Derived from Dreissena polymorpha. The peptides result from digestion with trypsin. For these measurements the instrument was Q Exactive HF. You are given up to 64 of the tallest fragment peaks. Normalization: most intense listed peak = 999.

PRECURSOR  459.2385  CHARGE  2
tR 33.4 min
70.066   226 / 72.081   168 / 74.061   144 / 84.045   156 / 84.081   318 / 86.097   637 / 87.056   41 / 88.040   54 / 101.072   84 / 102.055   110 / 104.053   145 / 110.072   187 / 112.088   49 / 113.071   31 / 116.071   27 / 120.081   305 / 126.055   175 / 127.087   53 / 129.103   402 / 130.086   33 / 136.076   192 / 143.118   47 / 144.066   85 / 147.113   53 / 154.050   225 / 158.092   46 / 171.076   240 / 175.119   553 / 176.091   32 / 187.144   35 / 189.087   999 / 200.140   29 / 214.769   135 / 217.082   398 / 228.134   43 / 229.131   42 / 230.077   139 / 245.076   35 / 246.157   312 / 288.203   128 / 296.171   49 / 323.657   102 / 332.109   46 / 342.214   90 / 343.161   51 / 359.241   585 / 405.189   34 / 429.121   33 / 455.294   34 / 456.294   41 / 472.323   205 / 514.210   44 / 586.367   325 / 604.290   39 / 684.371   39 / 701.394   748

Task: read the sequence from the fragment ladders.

The 2+ precursor at m/z 459.2385 corresponds to a neutral mass of 916.462 Da.

y ions in order from the C-terminus, measured from water plus a proton (19.018):
y1 175.119: +156.101 = R
y2 246.157: +71.038 = A
y3 359.241: +113.084 = L/I
y4 472.323: +113.082 = L/I
y5 586.367: +114.044 = N
y6 701.394: +115.027 = D
MH+ exceeds the last y ion by 216.08, corresponding to a gap that could be D + T, or E + S

Series: b; read from: N-terminus; start: a proton (1.007):
b2 217.082: +216.075 = a gap that could be D + T, or E + S
b3 332.109: +115.027 = D

Putting the steps together: (216.075 Da)DNLLAR. This is not a full sequence. Each L may be isoleucine.

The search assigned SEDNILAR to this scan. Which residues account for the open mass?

Gap 216.075 -> SE (216.075)
Peptide mass: 916.461 Da (calculated).

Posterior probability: 99%
Peak assignments: E-18 immonium (84.05); L/I immonium (86.10); N immonium (87.06); D immonium (88.04); E immonium (102.06); R-17 immonium (112.09); y1-17 (158.09); y1 (175.12); a2 (189.09); internal NI-28 (200.14); b2 (217.08); internal NI (228.13); y2-17 (229.13); internal DN (230.08); internal ED (245.08); y2 (246.16); b3 (332.11); y3-17 (342.21); internal DNI (343.16); y3 (359.24); b4-17 (429.12); y4-17 (455.29); y4 (472.32); y5 (586.37); y6-17 (684.37); y6 (701.39)